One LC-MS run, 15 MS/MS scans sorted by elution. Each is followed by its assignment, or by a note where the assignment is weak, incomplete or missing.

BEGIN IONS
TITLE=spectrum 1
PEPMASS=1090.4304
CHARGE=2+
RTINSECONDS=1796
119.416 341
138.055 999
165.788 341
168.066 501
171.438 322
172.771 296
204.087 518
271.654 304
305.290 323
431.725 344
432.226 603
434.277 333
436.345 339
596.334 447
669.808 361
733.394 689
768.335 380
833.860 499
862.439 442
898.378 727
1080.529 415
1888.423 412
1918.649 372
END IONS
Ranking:
1. [TMTpro]-QYHESEEES[Phospho]EEEEAA | 45%
2. [TMTpro]-QYHES[Phospho]EEESEEEEAA | 10%
These differ only in where the modification sits.
Fragment matches, assuming the first:
| m/z | ion |
|---|---|
| 596.334 | b(2) |
| 733.394 | b(3) |
| 862.439 | b(4) |

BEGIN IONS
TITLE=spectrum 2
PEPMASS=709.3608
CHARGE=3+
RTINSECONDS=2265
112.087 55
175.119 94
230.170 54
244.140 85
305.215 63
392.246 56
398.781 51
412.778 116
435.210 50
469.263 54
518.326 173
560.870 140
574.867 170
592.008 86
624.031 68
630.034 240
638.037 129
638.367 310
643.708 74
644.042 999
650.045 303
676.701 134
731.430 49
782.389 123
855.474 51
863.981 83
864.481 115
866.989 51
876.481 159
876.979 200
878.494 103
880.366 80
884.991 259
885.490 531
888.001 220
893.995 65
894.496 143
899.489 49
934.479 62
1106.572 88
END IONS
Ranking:
1. [TMTpro]-SK[TMTpro]PNLPSES[Phospho]RS[Phospho]R | 60%
2. [TMTpro]-SK[TMTpro]PNLPS[Phospho]ESRS[Phospho]R | 25%
3. [TMTpro]-SK[TMTpro]PNLPS[Phospho]ES[Phospho]RSR | 10%
These differ only in where the modification sits.
Fragment matches, assuming the first:
| m/z | ion |
|---|---|
| 112.087 | imm R-NH3 |
| 175.119 | y(1) |
| 244.140 | y(2)-H3PO4 |
| 305.215 | cleaved tag |
| 392.246 | b(1) |
| 412.778 | b(2)++ |
| 518.326 | b(4)++ |
| 574.867 | b(5)++ |
| 676.701 | p-H3PO4+++ |
| 731.430 | b(8)++ |
| 880.366 | y(7)-H3PO4 |

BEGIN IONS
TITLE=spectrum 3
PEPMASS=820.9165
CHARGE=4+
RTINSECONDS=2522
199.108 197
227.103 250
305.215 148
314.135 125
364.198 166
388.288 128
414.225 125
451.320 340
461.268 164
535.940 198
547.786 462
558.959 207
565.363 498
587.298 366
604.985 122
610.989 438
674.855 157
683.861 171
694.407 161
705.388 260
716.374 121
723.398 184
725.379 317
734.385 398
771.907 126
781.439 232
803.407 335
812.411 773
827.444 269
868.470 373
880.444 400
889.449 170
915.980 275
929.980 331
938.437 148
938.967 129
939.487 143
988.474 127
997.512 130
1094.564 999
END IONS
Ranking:
1. [TMTpro]-HRNDHLTSTTSS[Phospho]PGVIVPESSENK[TMTpro] | 80%
2. [TMTpro]-HRNDHLTSTTS[Phospho]SPGVIVPESSENK[TMTpro] | 5%
These differ only in where the modification sits.
Fragment matches, assuming the first:
| m/z | ion |
|---|---|
| 199.108 | PE-CO internal |
| 227.103 | PE internal |
| 305.215 | cleaved tag |
| 314.135 | PES internal |
| 414.225 | b(4)++ |
| 451.320 | y(1) |
| 547.786 | y(7)++ |
| 565.363 | y(2) |
| 674.855 | b(9)-H2O++ |
| 683.861 | b(9)++ |
| 694.407 | y(3) |
| 723.398 | y(11)-NH3++ |
| 725.379 | b(10)-H2O++ |
| 734.385 | b(10)++ |
| 781.439 | y(4) |
| 812.411 | b(12)-H3PO4++ |
| 827.444 | b(4) |
| 868.470 | y(5) |
| 889.449 | b(14)-H3PO4++ |
| 938.437 | b(14)++ |
| 997.512 | y(6) |
| 1094.564 | y(7) |

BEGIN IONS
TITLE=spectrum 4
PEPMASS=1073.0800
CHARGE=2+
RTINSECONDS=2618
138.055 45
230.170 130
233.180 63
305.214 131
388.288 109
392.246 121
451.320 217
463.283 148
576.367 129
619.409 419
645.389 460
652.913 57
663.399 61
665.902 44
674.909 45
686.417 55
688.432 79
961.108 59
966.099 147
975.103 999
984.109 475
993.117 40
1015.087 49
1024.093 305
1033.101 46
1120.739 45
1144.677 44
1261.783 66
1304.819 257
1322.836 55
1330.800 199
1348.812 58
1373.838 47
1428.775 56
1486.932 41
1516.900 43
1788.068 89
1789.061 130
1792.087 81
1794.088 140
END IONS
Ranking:
1. [TMTpro]-SALS[Phospho]PSK[TMTpro]S[Phospho]PAK[TMTpro] | 98%
Formula: C70[13C]21H158N16[15N]6O31P2
Calculated monoisotopic mass: 2144.1465 Da
Stretches of unproven order: S4-S8, P9-A10
Fragment matches:
| m/z | ion |
|---|---|
| 305.214 | cleaved tag |
| 392.246 | b(1) |
| 451.320 | y(1) |
| 463.283 | b(2) |
| 576.367 | b(3) |
| 619.409 | y(3) |
| 645.389 | b(4)-H3PO4 |
| 652.913 | y(7)-H3PO4++ |
| 688.432 | y(4)-H3PO4 |
| 1024.093 | p-H3PO4++ |
| 1120.739 | y(5)-H3PO4 |
| 1261.783 | b(7)-H3PO4 |
| 1304.819 | y(7)-H3PO4 |
| 1428.775 | b(8)-H3PO4 |

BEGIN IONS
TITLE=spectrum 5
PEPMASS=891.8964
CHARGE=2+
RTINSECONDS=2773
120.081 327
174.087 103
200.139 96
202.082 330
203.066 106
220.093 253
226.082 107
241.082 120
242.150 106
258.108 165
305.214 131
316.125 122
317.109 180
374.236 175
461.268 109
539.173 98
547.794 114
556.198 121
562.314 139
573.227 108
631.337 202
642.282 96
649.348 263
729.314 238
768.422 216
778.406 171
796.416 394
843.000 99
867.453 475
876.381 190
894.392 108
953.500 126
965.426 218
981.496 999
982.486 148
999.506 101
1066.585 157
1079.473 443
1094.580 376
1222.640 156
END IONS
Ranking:
1. [TMTpro]-S[Phospho]STSFANIQENSN | 85%
2. [TMTpro]-SS[Phospho]TSFANIQENSN | 15%
These differ only in where the modification sits.
Formula: C64[13C]7H113N18[15N]2O31P
Calculated monoisotopic mass: 1781.7794 Da
Stretches of unproven order: S1-F5, I8-N11, S12-N13
Fragment matches, assuming the first:
| m/z | ion |
|---|---|
| 120.081 | imm F |
| 202.082 | y(2)-H2O |
| 203.066 | y(2)-NH3 |
| 220.093 | y(2) |
| 242.150 | IQ internal |
| 258.108 | QE internal |
| 305.214 | cleaved tag |
| 316.125 | y(3)-H2O |
| 317.109 | y(3)-NH3 |
| 461.268 | b(2)-H3PO4 |
| 562.314 | b(3)-H3PO4 |
| 573.227 | y(5)-H2O |
| 642.282 | b(3)-H2O |
| 649.348 | b(4)-H3PO4 |
| 729.314 | b(4)-H2O |
| 796.416 | b(5)-H3PO4 |
| 867.453 | b(6)-H3PO4 |
| 876.381 | b(5)-H2O |
| 894.392 | b(5) |
| 965.426 | b(6) |
| 981.496 | b(7)-H3PO4 |
| 1079.473 | b(7) |
| 1094.580 | b(8)-H3PO4 |
| 1222.640 | b(9)-H3PO4 |

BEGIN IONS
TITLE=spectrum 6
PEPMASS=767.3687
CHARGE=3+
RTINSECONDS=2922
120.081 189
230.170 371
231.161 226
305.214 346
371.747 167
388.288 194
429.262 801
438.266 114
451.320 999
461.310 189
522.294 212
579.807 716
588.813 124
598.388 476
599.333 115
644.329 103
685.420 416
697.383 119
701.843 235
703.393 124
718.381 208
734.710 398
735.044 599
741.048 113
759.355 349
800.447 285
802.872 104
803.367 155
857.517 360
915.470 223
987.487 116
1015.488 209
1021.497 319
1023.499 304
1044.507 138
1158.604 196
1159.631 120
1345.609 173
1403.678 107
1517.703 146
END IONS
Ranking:
1. [TMTpro]-RIVS[Phospho]DGEDEDDSFK[TMTpro] | 99%
Formula: C82[13C]14H153N20[15N]4O38P
Calculated monoisotopic mass: 2299.0866 Da
Stretches of unproven order: I2-D5, G6-D8
Fragment matches:
| m/z | ion |
|---|---|
| 120.081 | imm F |
| 231.161 | b(1)++ |
| 305.214 | cleaved tag |
| 371.747 | b(4)-H3PO4++ |
| 429.262 | b(5)-H3PO4++ |
| 451.320 | y(1) |
| 461.310 | b(1) |
| 522.294 | b(7)-H3PO4++ |
| 579.807 | b(8)-H3PO4++ |
| 598.388 | y(2) |
| 644.329 | b(9)-H3PO4++ |
| 685.420 | y(3) |
| 701.843 | b(10)-H3PO4++ |
| 734.710 | p-H3PO4+++ |
| 735.044 | p-H3PO4+++ isotope |
| 759.355 | b(11)-H3PO4++ |
| 800.447 | y(4) |
| 802.872 | b(12)-H3PO4++ |
| 803.367 | b(12)-H3PO4++ isotope |
| 857.517 | b(5)-H3PO4 |
| 915.470 | y(5) |
| 1044.507 | y(6) |
| 1158.604 | b(8)-H3PO4 |
| 1345.609 | y(9) |
| 1517.703 | b(11)-H3PO4 |

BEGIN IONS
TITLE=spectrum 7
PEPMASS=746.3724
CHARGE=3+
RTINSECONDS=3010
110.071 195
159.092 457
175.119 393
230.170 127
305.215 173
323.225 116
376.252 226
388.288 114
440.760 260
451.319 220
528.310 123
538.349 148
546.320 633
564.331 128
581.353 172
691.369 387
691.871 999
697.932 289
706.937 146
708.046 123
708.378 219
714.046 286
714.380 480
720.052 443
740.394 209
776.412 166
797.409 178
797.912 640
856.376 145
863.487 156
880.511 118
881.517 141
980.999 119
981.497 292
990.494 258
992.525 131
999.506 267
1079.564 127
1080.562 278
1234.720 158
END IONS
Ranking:
1. [TMTpro]-AST[Phospho]PDWVSEGPQPGLRR | 75%
2. [TMTpro]-AS[Phospho]TPDWVSEGPQPGLRR | 15%
These differ only in where the modification sits.
Fragment matches, assuming the first:
| m/z | ion |
|---|---|
| 159.092 | imm W |
| 175.119 | y(1) |
| 305.215 | cleaved tag |
| 376.252 | b(1) |
| 440.760 | y(8)++ |
| 546.320 | b(3)-H3PO4 |
| 581.353 | y(5)-NH3 |
| 691.369 | y(12)++ |
| 797.409 | y(14)++ |
| 856.376 | b(5) |
| 863.487 | y(8)-NH3 |
| 880.511 | y(8) |
| 992.525 | y(9)-NH3 |
| 1079.564 | y(10)-NH3 |

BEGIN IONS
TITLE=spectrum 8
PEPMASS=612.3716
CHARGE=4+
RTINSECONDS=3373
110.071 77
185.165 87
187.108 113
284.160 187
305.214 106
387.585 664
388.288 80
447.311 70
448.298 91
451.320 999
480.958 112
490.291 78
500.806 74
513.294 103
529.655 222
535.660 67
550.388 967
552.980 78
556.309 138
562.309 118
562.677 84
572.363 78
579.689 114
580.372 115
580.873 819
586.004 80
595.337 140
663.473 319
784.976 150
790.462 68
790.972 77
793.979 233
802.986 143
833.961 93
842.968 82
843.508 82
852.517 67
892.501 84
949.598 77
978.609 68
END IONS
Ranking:
1. [TMTpro]-RK[TMTpro]PST[Phospho]PLSEVIVK[TMTpro] | 80%
2. [TMTpro]-RK[TMTpro]PS[Phospho]TPLSEVIVK[TMTpro] | 20%
These differ only in where the modification sits.
Fragment matches, assuming the first:
| m/z | ion |
|---|---|
| 305.214 | cleaved tag |
| 447.311 | b(2)++ |
| 451.320 | y(1) |
| 490.291 | b(7)+++ |
| 550.388 | y(2) |
| 562.309 | b(9)+++ |
| 580.873 | b(5)-H3PO4++ |
| 595.337 | b(10)+++ |
| 663.473 | y(3) |
| 793.979 | b(9)-H3PO4++ |
| 833.961 | b(9)-H2O++ |
| 842.968 | b(9)++ |
| 843.508 | b(10)-H3PO4++ |
| 892.501 | b(10)++ |
| 949.598 | b(12)-H3PO4++ |
| 978.609 | y(6) |

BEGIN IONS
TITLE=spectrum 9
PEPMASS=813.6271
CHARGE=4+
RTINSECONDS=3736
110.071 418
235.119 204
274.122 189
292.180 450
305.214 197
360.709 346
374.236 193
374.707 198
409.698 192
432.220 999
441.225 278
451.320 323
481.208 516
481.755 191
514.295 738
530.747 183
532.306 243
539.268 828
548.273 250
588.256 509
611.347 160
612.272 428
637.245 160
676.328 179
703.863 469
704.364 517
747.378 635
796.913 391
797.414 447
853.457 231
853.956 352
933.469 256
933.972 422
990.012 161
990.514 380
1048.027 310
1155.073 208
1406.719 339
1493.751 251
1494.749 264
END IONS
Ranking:
1. [TMTpro]-S[Phospho]AS[Phospho]PHDVDLC[Carbamidomethyl]LVSPC[Carbamidomethyl]EFEHRK[TMTpro] | 99%
Formula: C121[13C]14H215N33[15N]4O47P2S2
Calculated monoisotopic mass: 3250.4839 Da
Stretches of unproven order: S1-D8, P14-R20
Fragment matches:
| m/z | ion |
|---|---|
| 110.071 | imm H |
| 305.214 | cleaved tag |
| 451.320 | y(1) |
| 481.208 | b(6)-H3PO4++ |
| 530.747 | b(7)-H3PO4++ |
| 588.256 | b(8)-H3PO4++ |
| 612.272 | b(3)-H3PO4 |
| 637.245 | b(8)++ |
| 703.863 | y(8)++ |
| 704.364 | y(8)++ isotope |
| 747.378 | y(9)++ |
| 796.913 | y(10)++ |
| 797.414 | y(10)++ isotope |
| 853.457 | y(11)++ |
| 853.956 | y(11)++ isotope |
| 933.469 | y(12)++ |
| 933.972 | y(12)++ isotope |
| 990.012 | y(13)++ |
| 1406.719 | y(8) |
| 1493.751 | y(9) |
| 1494.749 | y(9) isotope |

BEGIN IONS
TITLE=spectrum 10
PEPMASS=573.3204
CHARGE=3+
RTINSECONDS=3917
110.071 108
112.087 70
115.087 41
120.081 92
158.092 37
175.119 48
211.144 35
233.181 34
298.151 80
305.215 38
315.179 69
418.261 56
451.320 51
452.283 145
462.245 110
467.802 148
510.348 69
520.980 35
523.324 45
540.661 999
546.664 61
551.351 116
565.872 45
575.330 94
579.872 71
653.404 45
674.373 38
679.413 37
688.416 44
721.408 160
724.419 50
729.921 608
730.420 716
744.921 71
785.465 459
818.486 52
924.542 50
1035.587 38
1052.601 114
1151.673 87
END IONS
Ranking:
1. [TMTpro]-FVQRPLLFAS[Phospho]R | 99%
Formula: C71[13C]7H126N19[15N]2O20P
Calculated monoisotopic mass: 1716.9401 Da
Stretches of unproven order: P5-L6, A9-S10
Fragment matches:
| m/z | ion |
|---|---|
| 112.087 | imm R-NH3 |
| 120.081 | imm F |
| 158.092 | y(1)-NH3 |
| 175.119 | y(1) |
| 211.144 | PL internal |
| 305.215 | cleaved tag |
| 315.179 | y(3)-H3PO4 |
| 418.261 | b(4)++ |
| 452.283 | b(1) |
| 462.245 | y(4)-H3PO4 |
| 523.324 | b(6)++ |
| 540.661 | p-H3PO4+++ |
| 551.351 | b(2) |
| 575.330 | y(5)-H3PO4 |
| 579.872 | b(7)++ |
| 653.404 | b(8)++ |
| 679.413 | b(3) |
| 688.416 | y(6)-H3PO4 |
| 785.465 | y(7)-H3PO4 |
| 818.486 | b(4)-NH3 |

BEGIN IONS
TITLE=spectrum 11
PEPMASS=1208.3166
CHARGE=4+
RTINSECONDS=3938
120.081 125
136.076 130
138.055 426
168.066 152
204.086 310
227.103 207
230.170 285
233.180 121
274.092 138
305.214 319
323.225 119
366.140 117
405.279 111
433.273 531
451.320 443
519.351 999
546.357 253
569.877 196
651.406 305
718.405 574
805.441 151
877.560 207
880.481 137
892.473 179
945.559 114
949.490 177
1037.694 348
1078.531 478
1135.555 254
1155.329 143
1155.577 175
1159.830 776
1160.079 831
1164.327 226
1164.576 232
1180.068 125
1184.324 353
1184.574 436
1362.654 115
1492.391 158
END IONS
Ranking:
1. [TMTpro]-QLGDSSGEGPEFVEEEEEVALRS[Phospho]DS[Phospho]EGSDYTPGK[TMTpro]K[TMTpro] | 35%
2. [TMTpro]-QLGDSSGEGPEFVEEEEEVALRSDS[Phospho]EGS[Phospho]DYTPGK[TMTpro]K[TMTpro] | 25%
3. [TMTpro]-QLGDSSGEGPEFVEEEEEVALRS[Phospho]DSEGS[Phospho]DYTPGK[TMTpro]K[TMTpro] | 25%
These differ only in where the modification sits.
Fragment matches, assuming the first:
| m/z | ion |
|---|---|
| 120.081 | imm F |
| 136.076 | imm Y |
| 227.103 | PE internal |
| 305.214 | cleaved tag |
| 405.279 | a(1) |
| 433.273 | b(1) |
| 451.320 | y(1) |
| 519.351 | y(4)++ |
| 546.357 | b(2) |
| 569.877 | y(5)++ |
| 651.406 | y(6)++ |
| 718.405 | b(4) |
| 805.441 | b(5) |
| 892.473 | b(6) |
| 949.490 | b(7) |
| 1037.694 | y(4) |
| 1078.531 | b(8) |
| 1135.555 | b(9) |
| 1155.577 | y(15)-H3PO4++ |

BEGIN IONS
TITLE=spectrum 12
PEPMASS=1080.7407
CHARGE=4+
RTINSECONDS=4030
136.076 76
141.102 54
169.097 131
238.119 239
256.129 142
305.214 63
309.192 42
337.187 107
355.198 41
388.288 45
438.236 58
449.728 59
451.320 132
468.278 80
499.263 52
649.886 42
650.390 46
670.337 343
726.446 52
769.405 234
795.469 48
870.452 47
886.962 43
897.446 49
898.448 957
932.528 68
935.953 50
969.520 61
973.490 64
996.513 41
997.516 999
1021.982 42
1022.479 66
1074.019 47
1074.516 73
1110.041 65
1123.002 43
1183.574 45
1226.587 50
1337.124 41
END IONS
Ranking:
1. [TMTpro]-YSDVEVPASVTGYSFASDGDSGTC[Carbamidomethyl]S[Phospho]PLRHS[Phospho]FQK[TMTpro] | 65%
2. [TMTpro]-YSDVEVPASVTGYSFASDGDS[Phospho]GTC[Carbamidomethyl]SPLRHS[Phospho]FQK[TMTpro] | 15%
3. [TMTpro]-YSDVEVPASVTGYSFASDGDSGT[Phospho]C[Carbamidomethyl]SPLRHS[Phospho]FQK[TMTpro] | 5%
These differ only in where the modification sits.
Fragment matches, assuming the first:
| m/z | ion |
|---|---|
| 136.076 | imm Y |
| 141.102 | PA-CO internal |
| 169.097 | PA internal |
| 238.119 | PAS-H2O internal |
| 256.129 | PAS internal |
| 305.214 | cleaved tag |
| 355.198 | VPAS internal |
| 451.320 | y(1) |
| 468.278 | b(1) |
| 649.886 | y(8)-H3PO4++ |
| 650.390 | y(8)-H3PO4++ isotope |
| 670.337 | b(3) |
| 726.446 | y(3) |
| 769.405 | b(4) |
| 795.469 | y(4)-H3PO4 |
| 870.452 | a(5) |
| 898.448 | b(5) |
| 932.528 | y(5)-H3PO4 |
| 935.953 | y(13)-H3PO4++ |
| 969.520 | a(6) |
| 997.516 | b(6) |
| 1021.982 | y(15)-H3PO4++ |
| 1022.479 | y(15)-H3PO4++ isotope |
| 1123.002 | y(17)-H3PO4++ |

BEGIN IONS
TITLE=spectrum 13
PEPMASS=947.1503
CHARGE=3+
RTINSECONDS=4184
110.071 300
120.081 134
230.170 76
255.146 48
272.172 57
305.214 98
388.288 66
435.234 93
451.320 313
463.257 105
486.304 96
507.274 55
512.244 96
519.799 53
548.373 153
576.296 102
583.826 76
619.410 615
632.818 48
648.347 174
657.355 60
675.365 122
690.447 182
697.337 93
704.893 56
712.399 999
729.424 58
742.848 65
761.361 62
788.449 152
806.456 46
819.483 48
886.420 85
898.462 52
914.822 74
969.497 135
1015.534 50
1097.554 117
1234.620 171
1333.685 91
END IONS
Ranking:
1. [TMTpro]-SDS[Phospho]VIHLQEIVHQAADPETLPR | 90%
2. [TMTpro]-S[Phospho]DSVIHLQEIVHQAADPETLPR | 5%
These differ only in where the modification sits.
Formula: C114[13C]7H197N32[15N]2O42P
Calculated monoisotopic mass: 2838.4238 Da
Stretches of unproven order: S1-D2, S3-I5, L7-Q8, A15-D16, P17-E18, T19-L20, P21-R22
Fragment matches, assuming the first:
| m/z | ion |
|---|---|
| 110.071 | imm H |
| 255.146 | y(2)-NH3 |
| 272.172 | y(2) |
| 305.214 | cleaved tag |
| 463.257 | b(6)-H3PO4++ |
| 486.304 | y(4) |
| 507.274 | b(2) |
| 512.244 | b(6)++ |
| 519.799 | b(7)-H3PO4++ |
| 576.296 | b(3)-H3PO4 |
| 583.826 | b(8)-H3PO4++ |
| 632.818 | b(8)++ |
| 648.347 | b(9)-H3PO4++ |
| 675.365 | b(4)-H3PO4 |
| 697.337 | b(9)++ |
| 704.893 | b(10)-H3PO4++ |
| 712.399 | y(6) |
| 788.449 | b(5)-H3PO4 |
| 886.420 | b(5) |
| 898.462 | y(8) |
| 969.497 | y(9) |
| 1015.534 | b(16)-H3PO4++ |
| 1097.554 | y(10) |
| 1234.620 | y(11) |
| 1333.685 | y(12) |

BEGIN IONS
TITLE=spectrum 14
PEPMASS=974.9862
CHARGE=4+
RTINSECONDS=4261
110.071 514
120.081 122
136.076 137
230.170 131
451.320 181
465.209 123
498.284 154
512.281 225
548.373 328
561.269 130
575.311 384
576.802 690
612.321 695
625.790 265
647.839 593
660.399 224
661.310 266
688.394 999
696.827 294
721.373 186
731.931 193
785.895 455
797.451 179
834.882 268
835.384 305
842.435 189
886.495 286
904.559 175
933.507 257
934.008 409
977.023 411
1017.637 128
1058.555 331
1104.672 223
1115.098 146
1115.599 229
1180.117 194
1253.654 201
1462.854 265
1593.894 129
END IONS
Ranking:
1. [TMTpro]-S[Phospho]NSIPTHEAAFELYSGSQMGSTLSLAERPK[TMTpro] | 65%
2. [TMTpro]-SNS[Phospho]IPTHEAAFELYSGSQMGSTLSLAERPK[TMTpro] | 30%
These differ only in where the modification sits.
Fragment matches, assuming the first:
| m/z | ion |
|---|---|
| 110.071 | imm H |
| 120.081 | imm F |
| 136.076 | imm Y |
| 451.320 | y(1) |
| 465.209 | PTHE internal |
| 512.281 | b(7)-H3PO4++ |
| 548.373 | y(2) |
| 561.269 | b(7)++ |
| 575.311 | b(3)-H3PO4 |
| 576.802 | b(8)-H3PO4++ |
| 612.321 | b(9)-H3PO4++ |
| 625.790 | b(8)++ |
| 647.839 | b(10)-H3PO4++ |
| 661.310 | b(9)++ |
| 688.394 | b(4)-H3PO4 |
| 696.827 | b(10)++ |
| 721.373 | b(11)-H3PO4++ |
| 731.931 | y(11)++ |
| 785.895 | b(12)-H3PO4++ |
| 797.451 | y(12)++ |
| 834.882 | b(12)++ |
| 835.384 | b(12)++ isotope |
| 842.435 | b(13)-H3PO4++ |
| 886.495 | b(6)-H3PO4 |
| 904.559 | y(5) |
| 933.507 | y(15)++ |
| 934.008 | y(15)++ isotope |
| 977.023 | y(16)++ |
| 1017.637 | y(6) |
| 1058.555 | y(17)++ |
| 1104.672 | y(7) |
| 1115.098 | y(18)++ |
| 1115.599 | y(18)++ isotope |
| 1462.854 | y(11) |
| 1593.894 | y(12) |

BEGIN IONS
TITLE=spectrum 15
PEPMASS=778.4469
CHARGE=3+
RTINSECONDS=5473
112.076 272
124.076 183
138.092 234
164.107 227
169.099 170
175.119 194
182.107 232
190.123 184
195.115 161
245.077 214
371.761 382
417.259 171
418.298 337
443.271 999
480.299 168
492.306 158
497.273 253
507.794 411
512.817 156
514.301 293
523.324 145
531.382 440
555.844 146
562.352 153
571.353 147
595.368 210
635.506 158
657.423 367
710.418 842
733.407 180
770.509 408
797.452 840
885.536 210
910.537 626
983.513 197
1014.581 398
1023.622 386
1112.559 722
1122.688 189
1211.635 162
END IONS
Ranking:
1. [TMTpro]-LLGS[Phospho]LDEVVLLSPVPELR | 90%
Formula: C97[13C]7H179N22[15N]2O33P
Calculated monoisotopic mass: 2332.2980 Da
Stretches of unproven order: G3-D6, P13-V14, P15-L17
Fragment matches:
| m/z | ion |
|---|---|
| 175.119 | y(1) |
| 245.077 | DE internal |
| 418.298 | b(1) |
| 497.273 | y(4)-NH3 |
| 514.301 | y(4) |
| 531.382 | b(2) |
| 657.423 | b(4)-H3PO4 |
| 710.418 | y(6) |
| 770.509 | b(5)-H3PO4 |
| 797.452 | y(7) |
| 885.536 | b(6)-H3PO4 |
| 910.537 | y(8) |
| 983.513 | b(6) |
| 1014.581 | b(7)-H3PO4 |
| 1023.622 | y(9) |
| 1112.559 | b(7) |
| 1122.688 | y(10) |
| 1211.635 | b(8) |

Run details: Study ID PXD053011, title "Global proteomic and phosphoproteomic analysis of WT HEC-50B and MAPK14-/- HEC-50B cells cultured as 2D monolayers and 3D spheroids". Sample organism: Homo sapiens. Sample conditions: strain: HEC-50B; material: cells; time: 12 days culture; extract: phosphopeptides (Fe-NTA enrichment); mixed conditions: wild type and MAPK14 knockout, 2D monolayer and 3D spheroid; fraction: 1. Digestion protease: trypsin. Fragmentation: HCD; instrument: Orbitrap Exploris 480.